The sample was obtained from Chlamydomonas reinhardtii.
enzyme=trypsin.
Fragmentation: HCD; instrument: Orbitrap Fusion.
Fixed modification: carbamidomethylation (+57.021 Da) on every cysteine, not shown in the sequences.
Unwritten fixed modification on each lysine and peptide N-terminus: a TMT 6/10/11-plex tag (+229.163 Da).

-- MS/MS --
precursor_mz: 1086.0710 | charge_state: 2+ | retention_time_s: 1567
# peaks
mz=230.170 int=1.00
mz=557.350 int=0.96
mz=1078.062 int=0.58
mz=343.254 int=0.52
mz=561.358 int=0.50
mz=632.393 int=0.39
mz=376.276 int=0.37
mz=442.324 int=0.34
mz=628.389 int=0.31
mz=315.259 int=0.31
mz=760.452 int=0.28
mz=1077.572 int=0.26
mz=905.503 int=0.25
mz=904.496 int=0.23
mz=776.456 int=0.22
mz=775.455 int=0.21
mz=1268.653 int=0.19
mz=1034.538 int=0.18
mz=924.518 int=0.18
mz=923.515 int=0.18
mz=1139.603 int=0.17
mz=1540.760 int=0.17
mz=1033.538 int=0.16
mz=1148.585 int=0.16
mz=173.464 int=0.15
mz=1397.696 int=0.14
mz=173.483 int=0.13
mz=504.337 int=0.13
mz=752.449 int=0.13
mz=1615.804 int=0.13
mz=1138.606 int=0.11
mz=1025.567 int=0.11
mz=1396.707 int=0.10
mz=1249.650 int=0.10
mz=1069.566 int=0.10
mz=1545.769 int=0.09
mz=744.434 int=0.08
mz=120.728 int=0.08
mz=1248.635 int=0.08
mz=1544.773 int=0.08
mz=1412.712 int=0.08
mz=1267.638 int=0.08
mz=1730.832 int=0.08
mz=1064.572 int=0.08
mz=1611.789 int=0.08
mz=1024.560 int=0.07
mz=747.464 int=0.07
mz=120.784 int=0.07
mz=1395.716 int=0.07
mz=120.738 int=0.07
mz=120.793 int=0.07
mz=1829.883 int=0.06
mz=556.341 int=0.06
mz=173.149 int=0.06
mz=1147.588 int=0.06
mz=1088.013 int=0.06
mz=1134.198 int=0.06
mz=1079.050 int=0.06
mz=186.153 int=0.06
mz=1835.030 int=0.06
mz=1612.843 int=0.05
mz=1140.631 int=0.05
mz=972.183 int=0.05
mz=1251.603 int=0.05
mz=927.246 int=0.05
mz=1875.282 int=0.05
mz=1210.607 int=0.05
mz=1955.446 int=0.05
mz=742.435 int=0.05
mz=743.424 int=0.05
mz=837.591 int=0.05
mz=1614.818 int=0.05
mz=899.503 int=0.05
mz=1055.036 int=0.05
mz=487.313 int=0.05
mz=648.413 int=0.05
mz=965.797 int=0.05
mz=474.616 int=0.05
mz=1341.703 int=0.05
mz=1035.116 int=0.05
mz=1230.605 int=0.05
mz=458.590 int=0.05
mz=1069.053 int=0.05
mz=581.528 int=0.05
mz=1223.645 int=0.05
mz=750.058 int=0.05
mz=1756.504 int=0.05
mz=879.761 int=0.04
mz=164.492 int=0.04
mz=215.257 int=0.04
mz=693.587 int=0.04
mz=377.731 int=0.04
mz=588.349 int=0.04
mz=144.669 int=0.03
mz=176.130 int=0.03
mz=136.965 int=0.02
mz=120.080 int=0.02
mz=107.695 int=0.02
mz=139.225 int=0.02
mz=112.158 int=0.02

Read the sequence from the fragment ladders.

The 2+ precursor at m/z 1086.0710 corresponds to a neutral mass of 2170.127 Da.

y series, read from the C-terminus, starting from water plus a proton (19.018):
y1 376.276: +357.258 = K(+229.16)
y2 504.337: +128.061 = Q
y3 561.358: +57.021 = G
y4 632.393: +71.035 = A
y5 760.452: +128.059 = Q
y6 923.515: +163.063 = Y
y7 1024.560: +101.045 = T
y8 1138.606: +114.046 = N
y9 1267.638: +129.032 = E
The gap from the last y ion to the whole peptide (MH+) is 903.50, which corresponds to an open gap

Reading from the N-terminal end, the b series starts at a proton (1.007):
b1 343.254: +342.247 = L/I with the terminal +229.16
b2 442.324: +99.070 = V
b3 557.350: +115.026 = D
b4 628.389: +71.039 = A
b5 775.455: +147.066 = F
b6 904.496: +129.041 = E
b7 1033.538: +129.042 = E
b8 1147.588: +114.050 = N
b9 1248.635: +101.047 = T

The match is LVDAFEENTYQAGQK (calculated mass 2170.131 Da). These steps cannot tell L from I.

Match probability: 0.99
What each peak is: 376.276: y1; 504.337: y2; 561.358: y3; 632.393: y4; 760.452: y5; 923.515: y6; 1024.560: y7; 1138.606: y8; 1267.638: y9; 1396.707: y10; 1614.818: y12; 343.254: b1; 442.324: b2; 557.350: b3; 628.389: b4; 775.455: b5; 904.496: b6; 1033.538: b7; 1147.588: b8; 1248.635: b9; 487.313: y2-NH3; 743.424: y5-NH3; 1249.650: y9-H2O; 1230.605: b9-H2O; 315.259: a1; 747.464: a5; 1077.572: parent-NH3^2; 120.080: F immonium; 230.170: whole tag; 905.503: b6 M+1; 924.518: y6 M+1; 1034.538: b7 M+1